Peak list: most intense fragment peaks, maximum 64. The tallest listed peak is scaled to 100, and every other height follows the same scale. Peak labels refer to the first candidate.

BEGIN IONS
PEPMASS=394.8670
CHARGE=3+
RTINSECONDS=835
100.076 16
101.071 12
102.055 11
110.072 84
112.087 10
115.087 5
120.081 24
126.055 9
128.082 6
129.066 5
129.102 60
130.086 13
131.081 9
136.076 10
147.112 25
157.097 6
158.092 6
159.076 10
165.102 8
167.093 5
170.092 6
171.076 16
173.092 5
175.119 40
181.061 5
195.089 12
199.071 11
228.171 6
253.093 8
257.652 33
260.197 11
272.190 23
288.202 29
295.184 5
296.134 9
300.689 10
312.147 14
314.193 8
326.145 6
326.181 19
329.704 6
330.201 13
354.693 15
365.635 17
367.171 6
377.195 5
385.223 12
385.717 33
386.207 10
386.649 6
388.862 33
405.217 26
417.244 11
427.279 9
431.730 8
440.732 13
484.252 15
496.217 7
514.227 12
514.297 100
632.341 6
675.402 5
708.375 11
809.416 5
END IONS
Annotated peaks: 175.119 = y1 +R; 288.202 = y2 +I; 417.244 = y3 +E; 514.297 = y4 +P; 257.652 = y4++; 326.181 = y5++ +H; 708.375 = y6 +G; 354.693 = y6++; 809.416 = y7 +T; 405.217 = y7++; 440.732 = y8++ +A; 484.252 = y9++ +S; 158.092 = y1-NH3; 431.730 = y8-H2O++; 199.071 = b2-NH3; 514.227 = b6-H2O; 326.145 = b7-H2O++; 101.071 = a1; 388.862 = prec-H2O+++; 131.081 = SA-CO internal; 159.076 = SA internal; 167.093 = GH-CO internal; 173.092 = AT internal; 195.089 = GH internal; 296.134 = TGH internal; 367.171 = ATGH internal; 102.055 = imm. E; 110.072 = imm. H; 112.087 = imm. R-NH3
Top candidate: QSSATGHPEIR
Match confidence: 99%
Competing matches: none
PTMs: none | Chemical formula: C48H79N17O18 | Calculated monoisotopic mass: 1181.5789 Da | Intensity explained: 57% | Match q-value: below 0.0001 | From protein: Uncharacterized protein (AXG93_4888s1070, A0A176VH96) | Position in protein: 95-105 | Protein's organism: Marchantia polymorpha | Stretches of unproven order: Q1-S2

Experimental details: The material is from Marchantia polymorpha. Experimental condition: run type: fraction series; material: thallus with rhizoids; pooled conditions: Tak-1, Tak-2, Mpfer-1, Mpmri-1; extract: strong cation exchange fractionation; fraction: SCX fraction 8. Enzyme used for proteolysis: trypsin. Instrument: Q Exactive Plus (fragmentation by HCD).